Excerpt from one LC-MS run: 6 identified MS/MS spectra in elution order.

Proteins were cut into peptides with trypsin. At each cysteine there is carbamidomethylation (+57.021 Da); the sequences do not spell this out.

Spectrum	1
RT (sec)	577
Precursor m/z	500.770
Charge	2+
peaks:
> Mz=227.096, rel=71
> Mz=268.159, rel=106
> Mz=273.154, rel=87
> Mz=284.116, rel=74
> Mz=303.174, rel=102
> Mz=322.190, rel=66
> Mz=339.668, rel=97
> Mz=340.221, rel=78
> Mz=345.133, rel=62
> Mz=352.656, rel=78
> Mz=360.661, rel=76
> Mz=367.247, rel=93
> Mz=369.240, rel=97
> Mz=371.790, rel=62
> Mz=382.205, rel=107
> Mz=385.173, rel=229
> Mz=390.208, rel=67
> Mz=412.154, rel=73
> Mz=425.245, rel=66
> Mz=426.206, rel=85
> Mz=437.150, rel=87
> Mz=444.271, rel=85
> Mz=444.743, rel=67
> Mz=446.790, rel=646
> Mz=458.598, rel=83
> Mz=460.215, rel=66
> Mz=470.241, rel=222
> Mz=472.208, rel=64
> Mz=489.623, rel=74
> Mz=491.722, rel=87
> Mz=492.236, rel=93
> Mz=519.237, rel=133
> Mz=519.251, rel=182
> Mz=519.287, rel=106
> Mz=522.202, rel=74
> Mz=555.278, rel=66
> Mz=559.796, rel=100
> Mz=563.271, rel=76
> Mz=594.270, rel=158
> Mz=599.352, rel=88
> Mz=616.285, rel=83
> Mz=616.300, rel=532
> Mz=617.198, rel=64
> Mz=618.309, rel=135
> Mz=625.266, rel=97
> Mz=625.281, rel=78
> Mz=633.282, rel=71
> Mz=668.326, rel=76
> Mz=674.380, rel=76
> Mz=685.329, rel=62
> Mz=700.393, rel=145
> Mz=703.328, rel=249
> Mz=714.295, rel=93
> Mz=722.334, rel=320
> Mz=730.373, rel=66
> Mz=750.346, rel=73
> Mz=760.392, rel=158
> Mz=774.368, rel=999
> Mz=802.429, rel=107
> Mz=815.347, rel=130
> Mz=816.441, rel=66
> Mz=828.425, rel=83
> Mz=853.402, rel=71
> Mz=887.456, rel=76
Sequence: ILASPEASGR - confident, 99%
Molecular formula: C42H73N13O15
Annotated peaks: 390.208 y4; 519.251 y5; 616.300 y6; 703.328 y7; 774.368 y8; 887.456 y9; 685.329 y7-H2O

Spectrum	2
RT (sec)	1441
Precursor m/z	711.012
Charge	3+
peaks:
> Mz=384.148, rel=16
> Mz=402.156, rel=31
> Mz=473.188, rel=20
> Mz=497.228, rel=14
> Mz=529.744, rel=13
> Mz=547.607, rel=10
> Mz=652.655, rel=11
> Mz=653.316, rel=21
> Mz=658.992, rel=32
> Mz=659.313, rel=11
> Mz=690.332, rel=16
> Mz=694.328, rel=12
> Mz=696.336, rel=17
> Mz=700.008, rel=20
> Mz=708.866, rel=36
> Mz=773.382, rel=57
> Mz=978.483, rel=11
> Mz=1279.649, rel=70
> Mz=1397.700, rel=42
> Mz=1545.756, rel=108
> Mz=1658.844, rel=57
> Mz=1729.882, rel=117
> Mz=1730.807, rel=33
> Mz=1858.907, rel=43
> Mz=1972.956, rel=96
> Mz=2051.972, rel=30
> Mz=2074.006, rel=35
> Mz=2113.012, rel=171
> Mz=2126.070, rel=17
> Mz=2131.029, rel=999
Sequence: GTNEALEHPHTGGEDALLAAK - fairly confident, 90%
Molecular formula: C90H143N27O33
Annotated peaks: 1279.649 y13; 708.866 y14^2; 1545.756 y15; 773.382 y15^2; 1658.844 y16; 1729.882 y17; 1858.907 y18; 1972.956 y19; 2074.006 y20; 402.156 b4; 473.188 b5; 978.483 y19-NH3^2; 384.148 b4-H2O; 2131.029 precursor

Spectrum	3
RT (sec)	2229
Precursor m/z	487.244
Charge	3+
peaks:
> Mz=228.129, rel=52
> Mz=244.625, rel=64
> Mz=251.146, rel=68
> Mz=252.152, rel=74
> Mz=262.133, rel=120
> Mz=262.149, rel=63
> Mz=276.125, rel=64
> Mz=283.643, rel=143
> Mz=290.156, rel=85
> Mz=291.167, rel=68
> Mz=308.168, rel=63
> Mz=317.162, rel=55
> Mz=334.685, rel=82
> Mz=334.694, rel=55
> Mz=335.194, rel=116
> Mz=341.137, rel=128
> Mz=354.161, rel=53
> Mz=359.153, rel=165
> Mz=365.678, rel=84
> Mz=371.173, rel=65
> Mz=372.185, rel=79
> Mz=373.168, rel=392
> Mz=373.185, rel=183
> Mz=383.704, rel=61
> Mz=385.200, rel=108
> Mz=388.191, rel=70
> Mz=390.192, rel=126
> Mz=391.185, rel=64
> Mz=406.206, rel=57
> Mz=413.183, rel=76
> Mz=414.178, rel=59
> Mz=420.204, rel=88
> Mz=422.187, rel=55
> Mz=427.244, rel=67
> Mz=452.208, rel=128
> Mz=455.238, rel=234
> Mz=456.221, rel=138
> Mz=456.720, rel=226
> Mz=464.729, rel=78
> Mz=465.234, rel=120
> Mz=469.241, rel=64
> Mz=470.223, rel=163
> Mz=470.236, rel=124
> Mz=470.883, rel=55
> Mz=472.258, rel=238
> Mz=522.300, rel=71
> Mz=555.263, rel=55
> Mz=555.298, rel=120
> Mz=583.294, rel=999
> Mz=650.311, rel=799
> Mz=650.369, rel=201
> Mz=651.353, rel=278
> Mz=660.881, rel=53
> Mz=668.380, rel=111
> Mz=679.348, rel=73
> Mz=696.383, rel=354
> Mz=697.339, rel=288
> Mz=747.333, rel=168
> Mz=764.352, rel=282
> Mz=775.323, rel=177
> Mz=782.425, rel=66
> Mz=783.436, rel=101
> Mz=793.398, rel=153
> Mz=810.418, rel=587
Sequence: GLHFQINYPQDK - confident, 99%
Molecular formula: C67H98N18O19
Annotated peaks: 262.133 y2; 390.192 y3; 650.311 y5; 764.352 y6; 308.168 b3; 455.238 b4; 583.294 b5; 696.383 b6; 810.418 b7; 372.185 y3-H2O; 373.168 y3-NH3; 469.241 y4-H2O; 470.223 y4-NH3; 747.333 y6-NH3; 290.156 b3-H2O; 679.348 b6-NH3; 793.398 b7-NH3; 427.244 a4; 555.298 a5; 668.380 a6; 782.425 a7; 251.146 int(LH)

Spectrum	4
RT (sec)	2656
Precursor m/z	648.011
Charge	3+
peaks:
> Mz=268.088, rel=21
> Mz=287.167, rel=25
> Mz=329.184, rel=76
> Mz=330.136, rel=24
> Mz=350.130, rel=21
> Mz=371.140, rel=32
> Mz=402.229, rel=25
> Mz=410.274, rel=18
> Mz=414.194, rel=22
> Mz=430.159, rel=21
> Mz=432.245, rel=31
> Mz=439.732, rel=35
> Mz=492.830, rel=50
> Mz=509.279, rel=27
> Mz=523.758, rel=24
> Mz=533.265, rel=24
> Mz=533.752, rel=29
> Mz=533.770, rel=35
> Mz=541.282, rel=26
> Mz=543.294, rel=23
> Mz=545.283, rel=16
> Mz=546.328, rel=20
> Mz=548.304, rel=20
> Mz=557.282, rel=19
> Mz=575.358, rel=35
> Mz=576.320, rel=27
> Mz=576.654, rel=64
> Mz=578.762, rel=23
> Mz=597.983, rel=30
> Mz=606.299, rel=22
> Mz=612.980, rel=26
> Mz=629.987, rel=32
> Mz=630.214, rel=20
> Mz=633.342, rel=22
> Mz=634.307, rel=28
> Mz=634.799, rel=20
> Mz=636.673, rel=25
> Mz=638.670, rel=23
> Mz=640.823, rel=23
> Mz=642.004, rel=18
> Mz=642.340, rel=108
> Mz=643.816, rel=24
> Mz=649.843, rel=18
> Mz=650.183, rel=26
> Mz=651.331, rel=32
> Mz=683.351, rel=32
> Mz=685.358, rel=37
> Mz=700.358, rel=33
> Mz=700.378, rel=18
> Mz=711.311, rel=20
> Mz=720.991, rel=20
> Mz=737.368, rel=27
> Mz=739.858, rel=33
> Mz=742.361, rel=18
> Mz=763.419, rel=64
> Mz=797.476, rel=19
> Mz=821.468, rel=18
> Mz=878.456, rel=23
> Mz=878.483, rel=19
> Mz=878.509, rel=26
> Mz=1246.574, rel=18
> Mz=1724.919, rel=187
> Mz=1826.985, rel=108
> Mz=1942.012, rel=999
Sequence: DTSLKVPHGEYGIIVDAK - fairly confident, 90%
Molecular formula: C87H140N22O28
Annotated peaks: 432.245 y4; 878.509 y8; 649.843 y12^2; 763.419 y14^2; 1826.985 y17; 545.283 b5; 878.483 b8; 439.732 b8^2; 1724.919 b16; 640.823 y12-H2O^2; 523.758 b10-H2O^2; 634.307 b12-NH3^2; 642.004 precursor-H2O^3; 642.340 precursor-NH3^3

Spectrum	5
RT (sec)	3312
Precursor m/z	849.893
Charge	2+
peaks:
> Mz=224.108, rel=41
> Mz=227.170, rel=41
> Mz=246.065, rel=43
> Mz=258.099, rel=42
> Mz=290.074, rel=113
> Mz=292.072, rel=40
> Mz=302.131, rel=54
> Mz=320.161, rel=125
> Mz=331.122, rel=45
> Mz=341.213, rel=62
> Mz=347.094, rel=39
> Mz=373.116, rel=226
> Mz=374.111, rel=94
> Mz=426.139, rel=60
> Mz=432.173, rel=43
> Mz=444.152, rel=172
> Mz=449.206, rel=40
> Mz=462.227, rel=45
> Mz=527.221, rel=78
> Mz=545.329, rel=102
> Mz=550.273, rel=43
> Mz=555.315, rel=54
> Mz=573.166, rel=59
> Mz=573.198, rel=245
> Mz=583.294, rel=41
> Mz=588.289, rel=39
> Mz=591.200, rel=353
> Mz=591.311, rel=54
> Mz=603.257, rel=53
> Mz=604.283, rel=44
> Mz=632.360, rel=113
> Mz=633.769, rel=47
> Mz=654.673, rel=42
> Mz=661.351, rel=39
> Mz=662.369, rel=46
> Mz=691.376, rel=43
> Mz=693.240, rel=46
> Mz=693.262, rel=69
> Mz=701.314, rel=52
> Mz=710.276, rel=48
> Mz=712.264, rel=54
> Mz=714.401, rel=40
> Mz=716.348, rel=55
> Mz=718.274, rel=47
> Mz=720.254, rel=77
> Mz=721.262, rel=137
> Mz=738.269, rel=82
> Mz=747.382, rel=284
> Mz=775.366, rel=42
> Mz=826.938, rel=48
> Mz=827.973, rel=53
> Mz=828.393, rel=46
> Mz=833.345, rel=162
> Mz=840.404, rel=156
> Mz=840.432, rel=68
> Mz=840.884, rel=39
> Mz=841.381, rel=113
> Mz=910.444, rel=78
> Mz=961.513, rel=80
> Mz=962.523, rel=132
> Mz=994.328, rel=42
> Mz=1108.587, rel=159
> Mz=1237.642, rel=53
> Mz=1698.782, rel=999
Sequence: ECTAEFLTDSVAEVK - fairly confident, 90%
Molecular formula: C72H115N17O28S
Annotated peaks: 545.329 y5; 632.360 y6; 747.382 y7; 961.513 y9; 1108.587 y10; 1237.642 y11; 591.200 b5; 738.269 b6; 373.116 b3-H2O; 444.152 b4-H2O; 573.198 b5-H2O; 720.254 b6-H2O; 833.345 b7-H2O; 710.276 a6; 840.884 precursor-H2O^2; 841.381 precursor-NH3^2; 1698.782 precursor; 302.131 int(TAE)

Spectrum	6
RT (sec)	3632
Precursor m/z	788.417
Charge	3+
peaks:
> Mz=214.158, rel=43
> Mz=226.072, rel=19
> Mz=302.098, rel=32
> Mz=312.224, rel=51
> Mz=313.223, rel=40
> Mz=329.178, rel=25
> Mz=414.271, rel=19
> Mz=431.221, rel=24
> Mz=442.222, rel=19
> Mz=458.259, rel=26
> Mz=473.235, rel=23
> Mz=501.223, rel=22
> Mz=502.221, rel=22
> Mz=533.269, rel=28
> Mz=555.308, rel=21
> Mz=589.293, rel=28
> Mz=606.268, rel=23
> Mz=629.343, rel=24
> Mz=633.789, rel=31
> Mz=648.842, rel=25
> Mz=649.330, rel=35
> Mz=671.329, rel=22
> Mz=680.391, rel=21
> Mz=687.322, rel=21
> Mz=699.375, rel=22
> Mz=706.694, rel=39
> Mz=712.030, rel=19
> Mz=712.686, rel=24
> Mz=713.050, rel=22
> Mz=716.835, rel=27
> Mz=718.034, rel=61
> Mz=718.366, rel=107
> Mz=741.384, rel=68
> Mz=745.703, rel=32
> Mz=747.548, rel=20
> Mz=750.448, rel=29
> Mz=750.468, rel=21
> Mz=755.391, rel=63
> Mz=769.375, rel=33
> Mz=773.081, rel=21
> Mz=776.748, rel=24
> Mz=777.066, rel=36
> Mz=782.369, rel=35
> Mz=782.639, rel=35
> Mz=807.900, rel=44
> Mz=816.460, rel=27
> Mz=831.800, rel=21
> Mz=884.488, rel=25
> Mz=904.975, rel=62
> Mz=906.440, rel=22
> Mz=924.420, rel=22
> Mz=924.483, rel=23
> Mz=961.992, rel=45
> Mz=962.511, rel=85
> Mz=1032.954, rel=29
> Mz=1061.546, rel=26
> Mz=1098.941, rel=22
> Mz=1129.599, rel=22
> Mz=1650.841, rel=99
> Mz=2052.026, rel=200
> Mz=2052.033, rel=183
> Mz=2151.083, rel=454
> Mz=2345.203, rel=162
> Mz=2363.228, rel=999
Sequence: VLVENGTGISVKDGEDYVSIIR - fairly confident, 90%
Molecular formula: C103H171N27O36
Annotated peaks: 750.448 y6; 1650.841 y15; 904.975 y17^2; 961.992 y18^2; 2052.026 y19; 2151.083 y20; 755.391 y21^3; 312.224 b3; 555.308 b5; 741.384 b15-NH3^2; 2363.228 precursor; 302.098 int(DGE); 329.178 int(GTGI)